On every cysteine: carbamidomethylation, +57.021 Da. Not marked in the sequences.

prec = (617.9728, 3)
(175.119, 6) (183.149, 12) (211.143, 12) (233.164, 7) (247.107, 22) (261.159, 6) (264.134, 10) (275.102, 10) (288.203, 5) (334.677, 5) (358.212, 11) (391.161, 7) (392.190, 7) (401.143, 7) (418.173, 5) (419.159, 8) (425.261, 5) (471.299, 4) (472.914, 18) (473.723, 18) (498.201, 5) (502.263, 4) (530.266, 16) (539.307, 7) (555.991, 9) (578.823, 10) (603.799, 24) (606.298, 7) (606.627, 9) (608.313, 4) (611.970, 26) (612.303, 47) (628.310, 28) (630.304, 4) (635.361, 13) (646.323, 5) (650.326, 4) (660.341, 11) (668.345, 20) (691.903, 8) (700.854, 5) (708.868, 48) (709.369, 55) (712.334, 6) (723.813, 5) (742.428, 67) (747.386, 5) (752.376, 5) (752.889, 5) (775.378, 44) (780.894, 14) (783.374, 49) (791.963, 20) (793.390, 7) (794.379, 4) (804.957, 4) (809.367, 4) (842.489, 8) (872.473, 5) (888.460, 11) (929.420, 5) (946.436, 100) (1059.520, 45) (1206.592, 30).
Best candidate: QYGSPLFIYDENHLR (confidence 99%)
Modified residues: none; Formula: C85H122N22O25; Precursor mass error: +0.8 ppm; Order taken from the database: Q1-Y2
Peaks accounted for: 175.119 y(1)+, 183.149 int PL-CO, 211.143 int PL, 233.164 int LF-CO, 261.159 int LF, 264.134 a(2)+, 275.102 b(2)-NH3+, 288.203 y(2)+, 334.677 y(5)++, 358.212 int PLF, 392.190 y(6)++, 418.173 b(4)-H2O+, 419.159 b(4)-NH3+, 425.261 y(3)+, 471.299 int PLFI, 473.723 y(7)++, 530.266 y(8)++, 539.307 y(4)+, 603.799 y(9)++, 611.970 prec-H2O+++, 612.303 prec-NH3+++, 628.310 b(6)-H2O+, 646.323 b(6)+, 660.341 y(10)++, 668.345 y(5)+, 708.868 y(11)++, 709.369 y(11)++ 13C, 752.376 y(12)++, 775.378 b(7)-H2O+, 780.894 y(13)++, 783.374 y(6)+, 793.390 b(7)+, 888.460 b(8)-H2O+, 929.420 y(7)-NH3+, 946.436 y(7)+, 1059.520 y(8)+, 1206.592 y(9)+

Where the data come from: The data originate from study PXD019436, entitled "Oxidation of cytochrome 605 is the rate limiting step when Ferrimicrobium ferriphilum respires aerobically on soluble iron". The sample material stems from Ferrimicrobium acidiphilum DSM 19497. Conditions of this sample: strain: DSM 19497; material: cells. Enzymatic digestion was performed using trypsin. Instrument = Orbitrap Fusion; fragmentation = HCD.